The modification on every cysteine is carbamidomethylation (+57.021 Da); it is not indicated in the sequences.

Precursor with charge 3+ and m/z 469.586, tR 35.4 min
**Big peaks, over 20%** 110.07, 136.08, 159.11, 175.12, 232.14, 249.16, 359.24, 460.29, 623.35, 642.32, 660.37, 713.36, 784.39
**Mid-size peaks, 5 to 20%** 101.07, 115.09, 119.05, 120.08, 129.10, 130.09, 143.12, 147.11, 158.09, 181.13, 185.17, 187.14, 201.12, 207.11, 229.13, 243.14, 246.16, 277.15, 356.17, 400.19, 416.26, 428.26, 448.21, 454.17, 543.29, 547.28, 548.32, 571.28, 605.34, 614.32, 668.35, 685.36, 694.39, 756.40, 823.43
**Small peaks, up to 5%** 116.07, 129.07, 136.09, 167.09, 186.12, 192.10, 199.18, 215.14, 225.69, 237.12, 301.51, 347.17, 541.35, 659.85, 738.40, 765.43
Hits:
* AGDRLEAAYTLAR (99%)
PTMs: none
Molecular formula: C60H99N19O20
Calculated monoisotopic mass: 1405.7314 Da
Backbone bonds with an ion: 9 of 12
Protein match: Acetyl-coenzyme A carboxylase carboxyl transferase subunits beta/alpha (OGH68_10985, A0ABY6I7Z0)
Location: 86-98
Taxon: Streptomyces peucetius
Fragment matches: 101.07 is a2; 129.07 is b2; 136.08 is immonium Y; 158.09 is y1-NH3; 175.12 is y1; 187.14 is internal TL-CO; 215.14 is internal TL; 229.13 is y2-NH3; 246.16 is y2; 359.24 is y3; 400.19 is b4; 460.29 is y4; 605.34 is y5-H2O; 614.32 is a6; 623.35 is y5; 642.32 is b6; 659.85 is y12-NH3++; 685.36 is a7; 694.39 is y6; 713.36 is b7; 756.40 is a8; 765.43 is y7; 784.39 is b8

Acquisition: Species: Streptomyces peucetius subsp. caesius. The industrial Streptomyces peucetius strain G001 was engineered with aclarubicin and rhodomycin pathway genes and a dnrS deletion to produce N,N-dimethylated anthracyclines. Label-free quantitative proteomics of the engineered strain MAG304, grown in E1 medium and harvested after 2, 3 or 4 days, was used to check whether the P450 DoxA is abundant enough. Peptides were generated by digestion with trypsin. Instrument: Q Exactive HF (fragmentation by HCD).